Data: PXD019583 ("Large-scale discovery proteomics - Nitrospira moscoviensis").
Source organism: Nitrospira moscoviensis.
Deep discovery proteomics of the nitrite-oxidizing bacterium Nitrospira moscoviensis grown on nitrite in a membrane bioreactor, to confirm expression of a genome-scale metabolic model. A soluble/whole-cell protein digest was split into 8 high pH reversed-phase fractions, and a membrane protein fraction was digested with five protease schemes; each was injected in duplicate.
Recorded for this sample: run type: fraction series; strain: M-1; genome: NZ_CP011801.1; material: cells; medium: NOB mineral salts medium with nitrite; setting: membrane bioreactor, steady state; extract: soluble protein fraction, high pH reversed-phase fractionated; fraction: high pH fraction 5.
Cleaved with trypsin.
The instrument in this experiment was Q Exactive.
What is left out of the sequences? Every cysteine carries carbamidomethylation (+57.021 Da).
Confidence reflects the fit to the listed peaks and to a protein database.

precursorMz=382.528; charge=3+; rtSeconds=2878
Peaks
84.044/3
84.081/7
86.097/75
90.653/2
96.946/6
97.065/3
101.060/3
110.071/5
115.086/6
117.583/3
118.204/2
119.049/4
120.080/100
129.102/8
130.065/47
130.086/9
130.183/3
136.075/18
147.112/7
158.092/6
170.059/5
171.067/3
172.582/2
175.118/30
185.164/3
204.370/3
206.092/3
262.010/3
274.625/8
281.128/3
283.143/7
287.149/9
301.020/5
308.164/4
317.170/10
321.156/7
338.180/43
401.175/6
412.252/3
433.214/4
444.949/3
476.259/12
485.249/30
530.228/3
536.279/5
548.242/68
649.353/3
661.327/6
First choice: FREDLFYR 0.99
Chemical formula: C54H76N14O14
Explained intensity: 68%
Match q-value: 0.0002
Order taken from the database: F1-E3
Fragment matches: 84.04 -> imm(E-H2O), 86.10 -> imm(L/I), 120.08 -> imm(F), 136.08 -> imm(Y), 158.09 -> y1-NH3, 175.12 -> y1, 274.63 -> b4(2+), 287.15 -> b2-NH3, 321.16 -> y2-NH3, 338.18 -> y2, 401.18 -> int. RED, 433.21 -> b3, 485.25 -> y3, 530.23 -> b4-H2O, 548.24 -> b4, 661.33 -> b5